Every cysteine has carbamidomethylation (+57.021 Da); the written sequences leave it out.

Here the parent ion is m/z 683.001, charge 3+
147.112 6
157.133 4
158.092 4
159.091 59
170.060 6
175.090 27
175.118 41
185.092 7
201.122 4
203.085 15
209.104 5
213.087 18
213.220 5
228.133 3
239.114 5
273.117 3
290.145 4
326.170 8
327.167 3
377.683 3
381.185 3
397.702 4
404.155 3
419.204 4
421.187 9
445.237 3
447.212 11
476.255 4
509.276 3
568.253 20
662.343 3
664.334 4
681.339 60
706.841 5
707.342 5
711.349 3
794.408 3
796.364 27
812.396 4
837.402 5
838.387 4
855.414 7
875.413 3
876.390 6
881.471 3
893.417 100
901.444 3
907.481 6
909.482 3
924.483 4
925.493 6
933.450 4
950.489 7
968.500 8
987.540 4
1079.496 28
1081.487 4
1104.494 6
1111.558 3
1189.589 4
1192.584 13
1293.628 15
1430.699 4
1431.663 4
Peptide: MATK[Carbamyl]AAHTLWPDLFMDR
How sure: fairly confident
Modifications: carbamylation on K4 | Molecular formula: C91H139N25O25S2 | Theoretical neutral mass: 2045.9815 Da | Matched intensity: 82% | Cleavages seen: 12 of 16 | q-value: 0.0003 | Source protein: Cystatin (DPMN_056876, A0A9D4CTD3) | Position in protein: 1-17 | Neutral mass: 2045.981 Da
Fragment assignments: y1 = 175.12; y2 = 290.15; y3 = 421.19; y4 = 568.25; y5 = 681.34; y6 = 796.36; y7 = 893.42; y7^2 = 447.21; y8 = 1079.50; y9 = 1192.58; y10 = 1293.63; y11 = 1430.70; b2 = 203.09; b7^2 = 377.68; b8 = 855.41; b9 = 968.50; y1-17 = 158.09; y2-17 = 273.12; y3-17 = 404.16; y7-18 = 875.41; y7-17 = 876.39; y11-18^2 = 706.84; b8-18 = 837.40; b8-17 = 838.39; b8-18^2 = 419.20; b9-18 = 950.49; a2 = 175.09; int. PD-28 = 185.09; int. AH = 209.10; int. PD = 213.09; int. HT = 239.11; int. PDL = 326.17; int. AAHT = 381.19; immonium W = 159.09; y11-18^2+i = 707.34

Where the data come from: Origin (species): Dreissena polymorpha. The peptides come from proteins digested with trypsin. Instrument | Q Exactive.